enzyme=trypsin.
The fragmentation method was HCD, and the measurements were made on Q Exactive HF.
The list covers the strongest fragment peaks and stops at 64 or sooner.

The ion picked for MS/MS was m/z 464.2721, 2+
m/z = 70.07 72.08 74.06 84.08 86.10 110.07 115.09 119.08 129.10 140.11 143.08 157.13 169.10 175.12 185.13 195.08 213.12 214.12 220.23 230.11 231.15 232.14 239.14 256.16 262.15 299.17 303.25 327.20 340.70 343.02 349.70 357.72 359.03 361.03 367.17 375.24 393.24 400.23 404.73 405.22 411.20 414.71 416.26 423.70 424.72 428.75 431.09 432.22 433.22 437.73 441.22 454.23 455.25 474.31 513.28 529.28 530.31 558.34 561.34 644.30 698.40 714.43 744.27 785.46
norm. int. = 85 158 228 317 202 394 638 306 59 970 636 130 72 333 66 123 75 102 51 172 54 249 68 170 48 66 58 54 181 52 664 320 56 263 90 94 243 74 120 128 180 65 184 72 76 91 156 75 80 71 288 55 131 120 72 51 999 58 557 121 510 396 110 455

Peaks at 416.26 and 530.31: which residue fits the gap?
Spacing 114.05 -> asparagine (N), residue mass 114.04.

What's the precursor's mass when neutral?
Computed: 926.530 Da. Method: (m/z − 1.00728) × 2.

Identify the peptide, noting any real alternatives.
AAAK[+56.0262]NK[+56.0262]GR
Estimated probability: 90%

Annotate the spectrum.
{"y1+": 175.12, "y2+": 232.14, "y3+": 416.26, "y4+": 530.31, "y5+": 714.43, "y5++": 357.72, "y6+": 785.46, "y6++": 393.24, "y7++": 428.75, "b2+": 143.08, "b3+": 214.12, "y4-NH3+": 513.28, "a2+": 115.09, "int(AAK[+56.0262])": 327.20}

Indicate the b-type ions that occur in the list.
b2 and b3.

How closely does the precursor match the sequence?
m/z (calc) = 464.2722; error = -0.1 ppm.